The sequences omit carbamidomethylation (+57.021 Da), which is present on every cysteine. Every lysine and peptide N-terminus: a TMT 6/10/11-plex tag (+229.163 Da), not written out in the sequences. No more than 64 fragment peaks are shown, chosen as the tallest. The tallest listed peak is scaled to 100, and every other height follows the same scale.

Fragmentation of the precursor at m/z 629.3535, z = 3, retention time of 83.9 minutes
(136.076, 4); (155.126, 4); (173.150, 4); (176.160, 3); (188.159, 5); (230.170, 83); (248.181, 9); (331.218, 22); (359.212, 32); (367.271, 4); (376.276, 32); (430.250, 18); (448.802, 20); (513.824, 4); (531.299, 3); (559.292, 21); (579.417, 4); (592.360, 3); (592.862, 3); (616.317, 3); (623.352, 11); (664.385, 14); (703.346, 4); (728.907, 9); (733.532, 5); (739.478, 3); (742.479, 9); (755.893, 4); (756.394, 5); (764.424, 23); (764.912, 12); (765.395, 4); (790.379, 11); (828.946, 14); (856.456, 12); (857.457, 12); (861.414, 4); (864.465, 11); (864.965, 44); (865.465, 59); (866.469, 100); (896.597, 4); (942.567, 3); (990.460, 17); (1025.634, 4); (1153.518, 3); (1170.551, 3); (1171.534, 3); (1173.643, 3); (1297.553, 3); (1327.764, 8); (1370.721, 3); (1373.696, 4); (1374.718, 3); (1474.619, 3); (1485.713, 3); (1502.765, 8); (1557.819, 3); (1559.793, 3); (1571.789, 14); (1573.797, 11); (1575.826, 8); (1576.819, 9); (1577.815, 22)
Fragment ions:
  136.076 Y immonium
  230.170 tag ion
  331.218 a1
  359.212 b1
  367.271 y2++
  376.276 y1
  430.250 b2
  448.802 y3++
  531.299 a3
  559.292 b3
  592.360 y6++
  592.862 y6++ iso1
  616.317 b4
  623.352 prec-H2O+++
  664.385 y8++
  703.346 b5
  728.907 y9++
  733.532 y2
  755.893 b10++
  756.394 b10++ iso1
  764.424 y10++
  790.379 b6
  861.414 b7
  896.597 y3
  990.460 b8
  1025.634 y4
  1153.518 b9
  1327.764 y8
Sequences that fit:
  EAEGSSAEYKK: 0.99
Chemical formula: C74[13C]12H139N16[15N]3O27 | Monoisotopic mass: 1885.0401 Da | Precursor error: -0.8 ppm | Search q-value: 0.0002 | Precursor neutral mass: 1885.039 Da

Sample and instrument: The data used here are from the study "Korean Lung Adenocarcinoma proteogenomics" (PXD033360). Sample organism: Homo sapiens. Experimental condition: material: lung tissue; clinical group: never-smoker lung adenocarcinoma without EGFR or ALK alteration; extract: tryptic peptides, high-pH reversed-phase fraction, global proteome; fraction: 3. Peptides were produced with trypsin as the protease. Fragmentation: HCD; instrument: Q Exactive.